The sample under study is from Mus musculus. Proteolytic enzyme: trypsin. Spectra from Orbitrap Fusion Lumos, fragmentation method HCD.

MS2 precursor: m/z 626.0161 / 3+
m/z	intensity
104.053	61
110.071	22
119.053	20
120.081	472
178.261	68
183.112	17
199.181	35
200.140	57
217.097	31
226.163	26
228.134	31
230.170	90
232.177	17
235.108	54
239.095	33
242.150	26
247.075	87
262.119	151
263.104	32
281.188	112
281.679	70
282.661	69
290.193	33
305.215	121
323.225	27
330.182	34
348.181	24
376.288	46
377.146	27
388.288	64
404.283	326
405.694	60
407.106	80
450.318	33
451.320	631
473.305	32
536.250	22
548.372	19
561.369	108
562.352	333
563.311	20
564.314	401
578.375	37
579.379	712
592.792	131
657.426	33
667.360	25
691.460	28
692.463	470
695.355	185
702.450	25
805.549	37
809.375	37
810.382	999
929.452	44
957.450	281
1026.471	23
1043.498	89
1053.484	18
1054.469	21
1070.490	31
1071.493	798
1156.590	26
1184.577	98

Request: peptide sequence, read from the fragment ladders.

The precursor's neutral mass is 1875.026 Da, given m/z 626.0161 and charge 3+.

Stepping through the y ions from the C-terminus, beginning from water plus a proton (19.018):
y1 451.320: +432.302 = K(+304.21)
y2 579.379: +128.059 = Q
y3 692.463: +113.084 = L/I
y4 805.549: +113.086 = L/I
From: last y ion; to: whole peptide (MH+); difference: 1070.48 = an open gap

The b-ion series, read from the N-terminus, with a start of 1.007 (one proton):
b1 404.283: +403.276 = V with the terminal +304.21
b2 564.314: +160.031 = C(+57.02)
b3 695.355: +131.041 = M
b4 810.382: +115.027 = D
b5 957.450: +147.068 = F
b6 1071.493: +114.043 = N
b7 1184.577: +113.084 = L/I
Delta (MH+ - H2O - last b): 673.45 = an open gap

This spectrum was matched to [TMTpro]-VC[Carbamidomethyl]MDFNIIQK[TMTpro], which has a computed mass of 1875.024 Da. These steps cannot tell L from I.

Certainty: secure, 99%
Peaks accounted for:
m/z 104.053: imm M
m/z 120.081: imm F
m/z 200.140: NI-CO internal
m/z 226.163: y1++
m/z 228.134: NI internal
m/z 235.108: DF-CO internal
m/z 242.150: IQ internal
m/z 247.075: MD internal
m/z 262.119: FN internal
m/z 263.104: DF internal
m/z 281.679: y2-NH3++
m/z 290.193: y2++
m/z 305.215: cleaved tag
m/z 376.288: a1
m/z 377.146: DFN internal
m/z 404.283: b1
m/z 407.106: C[Carbamidomethyl]MD internal
m/z 451.320: y1
m/z 561.369: y2-H2O
m/z 562.352: y2-NH3
m/z 564.314: b2
m/z 579.379: y2
m/z 667.360: a3
m/z 692.463: y3
m/z 695.355: b3
m/z 805.549: y4
m/z 810.382: b4
m/z 929.452: a5
m/z 957.450: b5
m/z 1043.498: a6
m/z 1053.484: b6-H2O
m/z 1054.469: b6-NH3
m/z 1071.493: b6
m/z 1156.590: a7
m/z 1184.577: b7